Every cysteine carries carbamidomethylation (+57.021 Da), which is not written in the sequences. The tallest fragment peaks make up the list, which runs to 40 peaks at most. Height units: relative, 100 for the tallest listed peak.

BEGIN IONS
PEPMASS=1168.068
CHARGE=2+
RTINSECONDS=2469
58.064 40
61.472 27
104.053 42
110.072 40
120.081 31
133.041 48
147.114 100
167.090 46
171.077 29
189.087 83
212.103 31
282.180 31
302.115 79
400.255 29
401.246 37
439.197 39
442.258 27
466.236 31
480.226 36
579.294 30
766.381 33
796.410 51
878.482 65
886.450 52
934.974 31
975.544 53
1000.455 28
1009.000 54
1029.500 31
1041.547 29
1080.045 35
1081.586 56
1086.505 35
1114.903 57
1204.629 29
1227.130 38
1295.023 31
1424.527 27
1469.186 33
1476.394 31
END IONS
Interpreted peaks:
* 147.114 = y1 +K
* 480.226 = y4 +MAM
* 579.294 = y5 +V
* 878.482 = y8 +LVS
* 1041.547 = y9 +Y
* 886.450 = y15²⁺
* 934.974 = y16²⁺ +P
* 189.087 = b2 +TS
* 1086.505 = b9
* 1029.500 = b18²⁺
* 171.077 = b2-H2O
* 302.115 = b3-H2O
* 104.053 = M immonium
* 110.072 = H immonium
* 120.081 = F immonium
Proposed sequence: TSMFPFFDIAHYLVSVMAMK, confident
Elemental formula: C110H163N23O27S3
Share of listed intensity explained: 43%
Cleavages seen: 10 of 19
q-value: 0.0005
Measured neutral mass: 2334.121 Da
Stretches of unproven order: T1-S2, M3-F4, F6-I9, A10-H11, L13-S15, M17-A18

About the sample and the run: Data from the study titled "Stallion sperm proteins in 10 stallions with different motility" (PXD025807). Species sampled: Equus caballus. Conditions of this sample: material: spermatozoa; method: reversed-phase UHPLC, positive ESI, Q-TOF, auto MS/MS, label-free. Peptides were produced with trypsin as the protease. Fragmentation technique: CID.